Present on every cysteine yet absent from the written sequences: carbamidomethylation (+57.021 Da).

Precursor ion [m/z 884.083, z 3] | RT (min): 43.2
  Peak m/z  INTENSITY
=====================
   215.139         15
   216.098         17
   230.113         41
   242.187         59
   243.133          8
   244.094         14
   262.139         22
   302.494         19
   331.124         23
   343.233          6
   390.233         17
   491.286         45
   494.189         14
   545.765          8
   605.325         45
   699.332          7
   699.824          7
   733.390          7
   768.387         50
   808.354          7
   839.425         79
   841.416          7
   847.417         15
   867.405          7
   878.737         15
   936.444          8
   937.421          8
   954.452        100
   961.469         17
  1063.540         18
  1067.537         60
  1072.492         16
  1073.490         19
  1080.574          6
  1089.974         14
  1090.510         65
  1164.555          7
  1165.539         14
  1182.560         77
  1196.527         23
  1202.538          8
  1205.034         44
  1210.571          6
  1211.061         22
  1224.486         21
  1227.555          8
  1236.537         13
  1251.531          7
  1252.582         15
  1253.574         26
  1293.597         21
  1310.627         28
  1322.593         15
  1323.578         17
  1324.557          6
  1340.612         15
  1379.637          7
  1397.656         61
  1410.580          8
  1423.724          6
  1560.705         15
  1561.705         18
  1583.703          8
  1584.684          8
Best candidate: LKTQ[+0.9840]FNNNEYSQDLDAYNTKDK (confidence 80%); LKTQFN[+0.9840]NNEYSQDLDAYNTKDK (confidence 15%)
Too few site-determining ions to place the modification firmly.
Peak labels (top candidate): 216.098 internal-SQ, 242.187 b2, 244.094 internal-NE, 262.139 y2, 331.124 internal-SQD, 343.233 b3, 390.233 y3, 491.286 y4, 494.189 internal-NEYS, 545.765 b9 2+, 605.325 y5, 699.332 y12 2+, 733.390 b6, 768.387 y6, 839.425 y7, 847.417 b7, 936.444 y8-H2O, 937.421 y8-NH3, 954.452 y8, 961.469 b8, 1067.537 y9, 1072.492 b9-H2O, 1073.490 b9-NH3, 1089.974 y18 2+, 1090.510 b9, 1164.555 y10-H2O, 1165.539 y10-NH3, 1182.560 y10, 1196.527 y20-NH3 2+, 1205.034 y20 2+, 1236.537 b10-NH3, 1252.582 b21 2+, 1253.574 b10, 1293.597 y11-NH3, 1310.627 y11, 1322.593 b11-H2O, 1323.578 b11-NH3, 1340.612 b11, 1379.637 y12-H2O, 1397.656 y12, 1560.705 y13, 1561.705 y13 isotope, 1583.703 b13

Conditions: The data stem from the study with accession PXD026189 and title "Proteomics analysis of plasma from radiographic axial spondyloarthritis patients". Sample organism: Homo sapiens. Recorded for this sample: material: depleted plasma; treatment: adalimumab; clinical group: axial spondyloarthritis, non-responder. Enzyme used for proteolysis: trypsin. Acquisition was done on Q Exactive HF.